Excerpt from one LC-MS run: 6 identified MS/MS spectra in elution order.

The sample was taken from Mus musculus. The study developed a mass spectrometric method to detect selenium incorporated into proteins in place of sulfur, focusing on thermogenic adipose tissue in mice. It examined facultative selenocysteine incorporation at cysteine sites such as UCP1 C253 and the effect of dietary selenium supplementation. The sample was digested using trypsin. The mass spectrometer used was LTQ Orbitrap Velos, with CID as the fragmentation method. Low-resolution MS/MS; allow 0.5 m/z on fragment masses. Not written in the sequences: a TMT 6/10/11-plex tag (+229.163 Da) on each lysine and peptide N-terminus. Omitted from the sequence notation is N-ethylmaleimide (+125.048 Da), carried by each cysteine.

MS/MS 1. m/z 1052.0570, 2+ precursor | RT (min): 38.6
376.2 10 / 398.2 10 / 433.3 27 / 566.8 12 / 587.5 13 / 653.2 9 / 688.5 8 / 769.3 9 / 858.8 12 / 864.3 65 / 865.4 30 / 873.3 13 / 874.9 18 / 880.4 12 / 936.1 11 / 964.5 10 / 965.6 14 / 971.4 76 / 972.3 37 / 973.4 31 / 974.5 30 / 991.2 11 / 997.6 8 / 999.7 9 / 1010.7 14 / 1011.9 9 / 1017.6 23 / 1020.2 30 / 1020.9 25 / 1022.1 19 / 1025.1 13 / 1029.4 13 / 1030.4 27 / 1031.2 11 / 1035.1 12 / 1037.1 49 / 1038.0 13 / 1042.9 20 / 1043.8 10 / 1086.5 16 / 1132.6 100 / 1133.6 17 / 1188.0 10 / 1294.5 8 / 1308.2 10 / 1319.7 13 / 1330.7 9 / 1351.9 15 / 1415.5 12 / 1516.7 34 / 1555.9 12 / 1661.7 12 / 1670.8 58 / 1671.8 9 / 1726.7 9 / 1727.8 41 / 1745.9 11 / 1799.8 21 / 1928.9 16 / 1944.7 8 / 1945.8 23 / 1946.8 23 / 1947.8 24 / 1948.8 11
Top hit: KTSLEDFYLDEER
Certainty: 99%
Chemical formula: C88[13C]8H149N19[15N]2O31; Bonds covered: 8 of 12; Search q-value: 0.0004; Protein match: Pigment epithelium-derived factor (SERPINF1, Q95121)
Identified fragments:
376.2 10 n/a / 398.2 10 n/a / 433.3 27 n/a / 566.8 12 b6^2 / 587.5 13 b1 / 653.2 9 n/a / 688.5 8 b2 / 769.3 9 n/a / 858.8 12 n/a / 864.3 65 n/a / 865.4 30 n/a / 873.3 13 n/a / 874.9 18 n/a / 880.4 12 n/a / 936.1 11 n/a / 964.5 10 n/a / 965.6 14 n/a / 971.4 76 y7 / 972.3 37 y7 isotope / 973.4 31 n/a / 974.5 30 n/a / 991.2 11 n/a / 997.6 8 n/a / 999.7 9 b5-H2O / 1010.7 14 n/a / 1011.9 9 n/a / 1017.6 23 b5 / 1020.2 30 n/a / 1020.9 25 n/a / 1022.1 19 n/a / 1025.1 13 n/a / 1029.4 13 n/a / 1030.4 27 n/a / 1031.2 11 n/a / 1035.1 12 n/a / 1037.1 49 n/a / 1038.0 13 n/a / 1042.9 20 prec-H2O^2 / 1043.8 10 n/a / 1086.5 16 y8 / 1132.6 100 b6 / 1133.6 17 b6 isotope / 1188.0 10 n/a / 1294.5 8 n/a / 1308.2 10 n/a / 1319.7 13 n/a / 1330.7 9 n/a / 1351.9 15 n/a / 1415.5 12 y11 / 1516.7 34 y12 / 1555.9 12 b9 / 1661.7 12 n/a / 1670.8 58 b10 / 1671.8 9 b10 isotope / 1726.7 9 n/a / 1727.8 41 n/a / 1745.9 11 n/a / 1799.8 21 b11 / 1928.9 16 b12 / 1944.7 8 n/a / 1945.8 23 n/a / 1946.8 23 n/a / 1947.8 24 n/a / 1948.8 11 n/a

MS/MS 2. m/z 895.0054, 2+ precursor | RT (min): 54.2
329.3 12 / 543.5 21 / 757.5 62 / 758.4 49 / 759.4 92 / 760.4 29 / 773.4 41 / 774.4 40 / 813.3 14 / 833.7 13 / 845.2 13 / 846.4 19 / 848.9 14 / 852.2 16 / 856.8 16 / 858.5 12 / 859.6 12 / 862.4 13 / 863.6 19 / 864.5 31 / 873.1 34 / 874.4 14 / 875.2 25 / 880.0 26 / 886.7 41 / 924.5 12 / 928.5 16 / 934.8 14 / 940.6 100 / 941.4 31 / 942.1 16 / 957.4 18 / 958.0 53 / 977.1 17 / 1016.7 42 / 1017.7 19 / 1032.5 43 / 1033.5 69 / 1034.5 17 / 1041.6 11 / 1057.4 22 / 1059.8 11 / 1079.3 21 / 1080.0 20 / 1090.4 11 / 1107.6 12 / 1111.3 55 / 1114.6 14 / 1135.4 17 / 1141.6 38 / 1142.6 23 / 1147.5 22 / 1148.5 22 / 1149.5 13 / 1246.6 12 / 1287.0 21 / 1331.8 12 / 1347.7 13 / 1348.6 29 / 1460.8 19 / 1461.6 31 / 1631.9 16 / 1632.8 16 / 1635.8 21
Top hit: VITVDGNICSGK
Certainty: 99%
Chemical formula: C72[13C]8H135N17[15N]2O24S; Bonds covered: 7 of 11; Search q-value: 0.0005; Protein match: NADH dehydrogenase [ubiquinone] 1 alpha subcomplex subunit 10, mitochondrial (Ndufa10, Q99LC3)
Identified fragments:
329.3 12 b1 / 543.5 21 b3 / 757.5 62 b5 / 758.4 49 n/a / 759.4 92 n/a / 760.4 29 n/a / 773.4 41 n/a / 774.4 40 n/a / 813.3 14 n/a / 833.7 13 n/a / 845.2 13 n/a / 846.4 19 n/a / 848.9 14 n/a / 852.2 16 n/a / 856.8 16 n/a / 858.5 12 n/a / 859.6 12 n/a / 862.4 13 n/a / 863.6 19 n/a / 864.5 31 n/a / 873.1 34 n/a / 874.4 14 n/a / 875.2 25 n/a / 880.0 26 n/a / 886.7 41 n/a / 924.5 12 n/a / 928.5 16 b7 / 934.8 14 n/a / 940.6 100 n/a / 941.4 31 n/a / 942.1 16 n/a / 957.4 18 y6-H2O / 958.0 53 n/a / 977.1 17 n/a / 1016.7 42 n/a / 1017.7 19 n/a / 1032.5 43 y7 / 1033.5 69 n/a / 1034.5 17 n/a / 1041.6 11 b8 / 1057.4 22 n/a / 1059.8 11 n/a / 1079.3 21 n/a / 1080.0 20 n/a / 1090.4 11 n/a / 1107.6 12 n/a / 1111.3 55 n/a / 1114.6 14 n/a / 1135.4 17 n/a / 1141.6 38 n/a / 1142.6 23 n/a / 1147.5 22 y8 / 1148.5 22 n/a / 1149.5 13 n/a / 1246.6 12 y9 / 1287.0 21 n/a / 1331.8 12 n/a / 1347.7 13 y10 / 1348.6 29 n/a / 1460.8 19 y11 / 1461.6 31 n/a / 1631.9 16 n/a / 1632.8 16 n/a / 1635.8 21 n/a

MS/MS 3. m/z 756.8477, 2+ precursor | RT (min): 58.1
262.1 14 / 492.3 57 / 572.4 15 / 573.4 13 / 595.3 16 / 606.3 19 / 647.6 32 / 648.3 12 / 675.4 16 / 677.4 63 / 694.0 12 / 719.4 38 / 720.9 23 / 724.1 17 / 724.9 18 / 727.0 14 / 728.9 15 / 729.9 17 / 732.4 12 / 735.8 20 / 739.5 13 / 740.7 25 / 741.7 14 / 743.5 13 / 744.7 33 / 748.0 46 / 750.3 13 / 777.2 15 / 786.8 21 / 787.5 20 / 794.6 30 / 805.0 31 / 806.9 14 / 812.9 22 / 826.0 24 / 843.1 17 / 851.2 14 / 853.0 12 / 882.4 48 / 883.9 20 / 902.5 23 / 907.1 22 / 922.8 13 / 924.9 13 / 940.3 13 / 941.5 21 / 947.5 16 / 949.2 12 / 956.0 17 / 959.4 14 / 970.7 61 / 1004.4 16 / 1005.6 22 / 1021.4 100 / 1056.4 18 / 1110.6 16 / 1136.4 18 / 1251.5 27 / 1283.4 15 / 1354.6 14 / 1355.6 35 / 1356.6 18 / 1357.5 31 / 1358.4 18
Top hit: FDNLYCCR
Certainty: 99%
Chemical formula: C64[13C]4H98N15[15N]O19S2; Bonds covered: 6 of 7; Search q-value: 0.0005
Identified fragments:
262.1 14 n/a / 492.3 57 b2 / 572.4 15 n/a / 573.4 13 n/a / 595.3 16 n/a / 606.3 19 b3 / 647.6 32 n/a / 648.3 12 n/a / 675.4 16 n/a / 677.4 63 n/a / 694.0 12 n/a / 719.4 38 b4 / 720.9 23 n/a / 724.1 17 n/a / 724.9 18 n/a / 727.0 14 n/a / 728.9 15 n/a / 729.9 17 n/a / 732.4 12 n/a / 735.8 20 n/a / 739.5 13 n/a / 740.7 25 n/a / 741.7 14 n/a / 743.5 13 n/a / 744.7 33 n/a / 748.0 46 prec-H2O^2 / 750.3 13 n/a / 777.2 15 y4-NH3 / 786.8 21 n/a / 787.5 20 n/a / 794.6 30 n/a / 805.0 31 n/a / 806.9 14 n/a / 812.9 22 n/a / 826.0 24 n/a / 843.1 17 n/a / 851.2 14 n/a / 853.0 12 n/a / 882.4 48 b5 / 883.9 20 n/a / 902.5 23 n/a / 907.1 22 n/a / 922.8 13 n/a / 924.9 13 n/a / 940.3 13 n/a / 941.5 21 n/a / 947.5 16 n/a / 949.2 12 n/a / 956.0 17 n/a / 959.4 14 n/a / 970.7 61 n/a / 1004.4 16 n/a / 1005.6 22 n/a / 1021.4 100 y6 / 1056.4 18 n/a / 1110.6 16 b6 / 1136.4 18 y7 / 1251.5 27 n/a / 1283.4 15 n/a / 1354.6 14 n/a / 1355.6 35 n/a / 1356.6 18 n/a / 1357.5 31 n/a / 1358.4 18 n/a

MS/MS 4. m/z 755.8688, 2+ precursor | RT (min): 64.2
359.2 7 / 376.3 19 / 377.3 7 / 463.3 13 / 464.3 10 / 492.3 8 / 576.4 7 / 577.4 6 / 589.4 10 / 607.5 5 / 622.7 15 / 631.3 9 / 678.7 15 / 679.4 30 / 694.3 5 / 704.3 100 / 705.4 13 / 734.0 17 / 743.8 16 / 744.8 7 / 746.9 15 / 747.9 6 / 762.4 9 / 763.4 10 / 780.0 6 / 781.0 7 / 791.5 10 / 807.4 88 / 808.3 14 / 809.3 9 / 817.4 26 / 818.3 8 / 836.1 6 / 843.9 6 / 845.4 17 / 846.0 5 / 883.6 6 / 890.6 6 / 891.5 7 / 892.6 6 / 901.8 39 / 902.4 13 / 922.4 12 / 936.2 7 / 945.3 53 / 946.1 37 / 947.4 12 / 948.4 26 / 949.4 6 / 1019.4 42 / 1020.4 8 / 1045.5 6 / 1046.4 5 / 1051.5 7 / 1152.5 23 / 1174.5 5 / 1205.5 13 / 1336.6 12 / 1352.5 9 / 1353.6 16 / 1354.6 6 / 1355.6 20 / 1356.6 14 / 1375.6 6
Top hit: ETEDLMAWMR
Certainty: 99%
Chemical formula: C62[13C]4H104N15[15N]O20S2; Bonds covered: 9 of 9; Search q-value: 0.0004; Protein match: Heat shock protein 75 kDa, mitochondrial (Trap1, Q9CQN1)
Identified fragments:
359.2 7 b1 / 376.3 19 n/a / 377.3 7 n/a / 463.3 13 n/a / 464.3 10 n/a / 492.3 8 y3 / 576.4 7 n/a / 577.4 6 n/a / 589.4 10 b3 / 607.5 5 n/a / 622.7 15 n/a / 631.3 9 n/a / 678.7 15 n/a / 679.4 30 n/a / 694.3 5 y5 / 704.3 100 b4 / 705.4 13 b4 isotope / 734.0 17 n/a / 743.8 16 n/a / 744.8 7 n/a / 746.9 15 prec-H2O^2 / 747.9 6 n/a / 762.4 9 n/a / 763.4 10 n/a / 780.0 6 n/a / 781.0 7 n/a / 791.5 10 n/a / 807.4 88 y6 / 808.3 14 y6 isotope / 809.3 9 n/a / 817.4 26 b5 / 818.3 8 b5 isotope / 836.1 6 n/a / 843.9 6 n/a / 845.4 17 n/a / 846.0 5 n/a / 883.6 6 n/a / 890.6 6 n/a / 891.5 7 n/a / 892.6 6 n/a / 901.8 39 n/a / 902.4 13 n/a / 922.4 12 y7 / 936.2 7 n/a / 945.3 53 n/a / 946.1 37 n/a / 947.4 12 n/a / 948.4 26 b6 / 949.4 6 b6 isotope / 1019.4 42 b7 / 1020.4 8 b7 isotope / 1045.5 6 n/a / 1046.4 5 n/a / 1051.5 7 y8 / 1152.5 23 y9 / 1174.5 5 n/a / 1205.5 13 b8 / 1336.6 12 b9 / 1352.5 9 n/a / 1353.6 16 n/a / 1354.6 6 n/a / 1355.6 20 n/a / 1356.6 14 n/a / 1375.6 6 n/a

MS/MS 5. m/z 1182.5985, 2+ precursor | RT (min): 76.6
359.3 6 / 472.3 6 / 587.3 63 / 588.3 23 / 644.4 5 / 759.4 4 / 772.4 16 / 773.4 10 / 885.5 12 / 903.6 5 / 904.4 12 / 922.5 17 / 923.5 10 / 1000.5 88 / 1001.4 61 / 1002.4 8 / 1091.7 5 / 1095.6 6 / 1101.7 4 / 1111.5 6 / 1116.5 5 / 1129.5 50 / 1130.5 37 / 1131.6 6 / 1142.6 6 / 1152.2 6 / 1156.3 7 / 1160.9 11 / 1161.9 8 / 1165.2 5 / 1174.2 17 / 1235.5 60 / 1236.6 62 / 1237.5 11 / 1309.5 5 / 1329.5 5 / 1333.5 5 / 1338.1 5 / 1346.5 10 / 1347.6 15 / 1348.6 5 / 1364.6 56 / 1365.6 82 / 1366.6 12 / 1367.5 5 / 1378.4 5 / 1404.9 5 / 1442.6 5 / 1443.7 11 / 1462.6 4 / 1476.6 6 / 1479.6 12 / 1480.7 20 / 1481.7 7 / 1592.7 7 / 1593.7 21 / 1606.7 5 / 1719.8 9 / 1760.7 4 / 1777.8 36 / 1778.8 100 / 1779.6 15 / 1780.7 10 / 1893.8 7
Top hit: ELDGQLDEPSEYIQTLER
Certainty: 99%
Chemical formula: C99[13C]4H163N24[15N]O38; Bonds covered: 10 of 17; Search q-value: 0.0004; Protein match: Nuclear pore complex protein Nup98-Nup96 (Nup98, Q6PFD9)
Identified fragments:
359.3 6 b1 / 472.3 6 b2 / 587.3 63 b3 / 588.3 23 b3 isotope / 644.4 5 b4 / 759.4 4 y6 / 772.4 16 b5 / 773.4 10 b5 isotope / 885.5 12 b6 / 903.6 5 n/a / 904.4 12 y7-H2O / 922.5 17 y7 / 923.5 10 y7 isotope / 1000.5 88 b7 / 1001.4 61 b7 isotope / 1002.4 8 n/a / 1091.7 5 n/a / 1095.6 6 n/a / 1101.7 4 a8 / 1111.5 6 b8-H2O / 1116.5 5 n/a / 1129.5 50 b8 / 1130.5 37 b8 isotope / 1131.6 6 n/a / 1142.6 6 n/a / 1152.2 6 n/a / 1156.3 7 n/a / 1160.9 11 n/a / 1161.9 8 n/a / 1165.2 5 n/a / 1174.2 17 n/a / 1235.5 60 y10 / 1236.6 62 n/a / 1237.5 11 n/a / 1309.5 5 n/a / 1329.5 5 n/a / 1333.5 5 n/a / 1338.1 5 n/a / 1346.5 10 y11-H2O / 1347.6 15 y11-NH3 / 1348.6 5 y11-NH3 isotope / 1364.6 56 y11 / 1365.6 82 n/a / 1366.6 12 n/a / 1367.5 5 n/a / 1378.4 5 n/a / 1404.9 5 n/a / 1442.6 5 b11 / 1443.7 11 n/a / 1462.6 4 y12-NH3 / 1476.6 6 n/a / 1479.6 12 y12 / 1480.7 20 n/a / 1481.7 7 n/a / 1592.7 7 y13 / 1593.7 21 n/a / 1606.7 5 n/a / 1719.8 9 n/a / 1760.7 4 n/a / 1777.8 36 y15 / 1778.8 100 n/a / 1779.6 15 n/a / 1780.7 10 n/a / 1893.8 7 n/a

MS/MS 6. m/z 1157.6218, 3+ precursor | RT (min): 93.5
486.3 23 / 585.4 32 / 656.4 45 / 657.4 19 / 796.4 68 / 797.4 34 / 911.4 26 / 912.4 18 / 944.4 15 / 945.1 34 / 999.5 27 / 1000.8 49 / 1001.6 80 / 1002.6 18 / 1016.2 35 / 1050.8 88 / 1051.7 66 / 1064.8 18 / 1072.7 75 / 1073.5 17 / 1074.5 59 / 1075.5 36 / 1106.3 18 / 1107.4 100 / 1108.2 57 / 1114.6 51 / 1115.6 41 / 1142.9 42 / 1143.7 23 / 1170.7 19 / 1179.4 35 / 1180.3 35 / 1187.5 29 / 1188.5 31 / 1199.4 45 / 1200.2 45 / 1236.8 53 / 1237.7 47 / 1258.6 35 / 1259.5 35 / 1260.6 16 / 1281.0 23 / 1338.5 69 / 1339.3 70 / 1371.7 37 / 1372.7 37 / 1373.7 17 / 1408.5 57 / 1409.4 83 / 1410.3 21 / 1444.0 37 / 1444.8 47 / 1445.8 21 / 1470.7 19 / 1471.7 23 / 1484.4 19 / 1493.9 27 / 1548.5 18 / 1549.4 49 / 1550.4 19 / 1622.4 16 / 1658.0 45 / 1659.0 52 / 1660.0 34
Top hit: QQVAPMDDETGKELVLALYDYQEK
Certainty: 99%
Chemical formula: C146[13C]12H251N32[15N]3O49S; Bonds covered: 13 of 23; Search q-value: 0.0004; Protein match: Spectrin alpha chain, non-erythrocytic 1 (Sptan1, P16546)
Identified fragments:
486.3 23 b2 / 585.4 32 b3 / 656.4 45 b4 / 657.4 19 b4 isotope / 796.4 68 y4 / 797.4 34 y4 isotope / 911.4 26 y5 / 912.4 18 y5 isotope / 944.4 15 b13^2 / 945.1 34 n/a / 999.5 27 b7 / 1000.8 49 n/a / 1001.6 80 n/a / 1002.6 18 n/a / 1016.2 35 n/a / 1050.8 88 b15^2 / 1051.7 66 n/a / 1064.8 18 n/a / 1072.7 75 n/a / 1073.5 17 n/a / 1074.5 59 y6 / 1075.5 36 y6 isotope / 1106.3 18 n/a / 1107.4 100 b16^2 / 1108.2 57 n/a / 1114.6 51 b8 or y15^2 / 1115.6 41 n/a / 1142.9 42 b17^2 / 1143.7 23 n/a / 1170.7 19 n/a / 1179.4 35 y16^2 / 1180.3 35 n/a / 1187.5 29 y7 / 1188.5 31 n/a / 1199.4 45 b18^2 / 1200.2 45 n/a / 1236.8 53 y17^2 / 1237.7 47 n/a / 1258.6 35 y8 / 1259.5 35 y8 isotope / 1260.6 16 n/a / 1281.0 23 b19^2 / 1338.5 69 b20^2 / 1339.3 70 n/a / 1371.7 37 y9 / 1372.7 37 y9 isotope / 1373.7 17 n/a / 1408.5 57 y20^2 / 1409.4 83 n/a / 1410.3 21 n/a / 1444.0 37 y21^2 / 1444.8 47 n/a / 1445.8 21 n/a / 1470.7 19 y10 / 1471.7 23 n/a / 1484.4 19 n/a / 1493.9 27 n/a / 1548.5 18 b23^2 or y23-H2O^2 / 1549.4 49 n/a / 1550.4 19 n/a / 1622.4 16 n/a / 1658.0 45 n/a / 1659.0 52 n/a / 1660.0 34 n/a